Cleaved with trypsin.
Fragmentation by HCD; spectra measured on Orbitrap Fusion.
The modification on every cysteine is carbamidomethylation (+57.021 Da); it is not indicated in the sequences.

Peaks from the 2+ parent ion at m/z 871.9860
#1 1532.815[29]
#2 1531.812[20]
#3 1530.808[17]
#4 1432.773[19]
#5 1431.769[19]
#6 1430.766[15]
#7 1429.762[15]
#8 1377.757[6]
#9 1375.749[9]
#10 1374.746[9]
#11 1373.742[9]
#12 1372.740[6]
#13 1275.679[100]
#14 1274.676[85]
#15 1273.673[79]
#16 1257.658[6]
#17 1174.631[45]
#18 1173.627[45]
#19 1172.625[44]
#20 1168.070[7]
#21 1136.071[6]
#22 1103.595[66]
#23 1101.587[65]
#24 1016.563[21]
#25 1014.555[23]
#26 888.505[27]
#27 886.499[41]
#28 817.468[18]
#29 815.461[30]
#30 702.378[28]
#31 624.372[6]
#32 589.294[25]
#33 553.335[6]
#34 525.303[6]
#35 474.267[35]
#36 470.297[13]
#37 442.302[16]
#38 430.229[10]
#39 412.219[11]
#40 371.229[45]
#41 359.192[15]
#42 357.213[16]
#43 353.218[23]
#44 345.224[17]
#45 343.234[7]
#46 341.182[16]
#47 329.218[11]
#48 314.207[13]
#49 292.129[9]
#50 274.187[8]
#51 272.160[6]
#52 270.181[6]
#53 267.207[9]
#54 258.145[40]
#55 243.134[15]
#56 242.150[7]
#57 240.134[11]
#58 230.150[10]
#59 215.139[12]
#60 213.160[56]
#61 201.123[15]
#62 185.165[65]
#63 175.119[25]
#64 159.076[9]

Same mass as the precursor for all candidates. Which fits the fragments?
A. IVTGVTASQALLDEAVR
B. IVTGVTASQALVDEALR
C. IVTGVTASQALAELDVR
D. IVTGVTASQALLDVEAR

IVTGVTASQALLDEAVR, candidate A.

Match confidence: secure, 99%
What each peak is:
m/z 159.08: int(TG)
m/z 175.12: y1
m/z 185.17: a2
m/z 201.12: int(VT)
m/z 213.16: b2
m/z 240.13: int(VTG-H2O)
m/z 258.15: int(VTG)
m/z 272.16: int(VTA)
m/z 274.19: y2
m/z 314.21: b3
m/z 343.23: a4
m/z 345.22: y3
m/z 353.22: b4-H2O
m/z 357.21: int(VTGV)
m/z 359.19: int(TGVT)
m/z 371.23: b4
m/z 442.30: a5
m/z 470.30: b5
m/z 474.27: y4
m/z 553.34: b6-H2O
m/z 589.29: y5
m/z 624.37: b7-H2O
m/z 702.38: y6
m/z 815.46: y7
m/z 886.50: y8
m/z 1014.56: y9
m/z 1101.59: y10
m/z 1172.63: y11
m/z 1173.63: y11 isotope
m/z 1174.63: y11 2nd isotope
m/z 1273.67: y12
m/z 1274.68: y12 isotope
m/z 1275.68: y12 2nd isotope
m/z 1372.74: y13
m/z 1373.74: y13 isotope
m/z 1374.75: y13 2nd isotope
m/z 1375.75: y13 3rd isotope
m/z 1429.76: y14
m/z 1430.77: y14 isotope
m/z 1431.77: y14 2nd isotope
m/z 1432.77: y14 3rd isotope
m/z 1530.81: y15
m/z 1531.81: y15 isotope
m/z 1532.82: y15 2nd isotope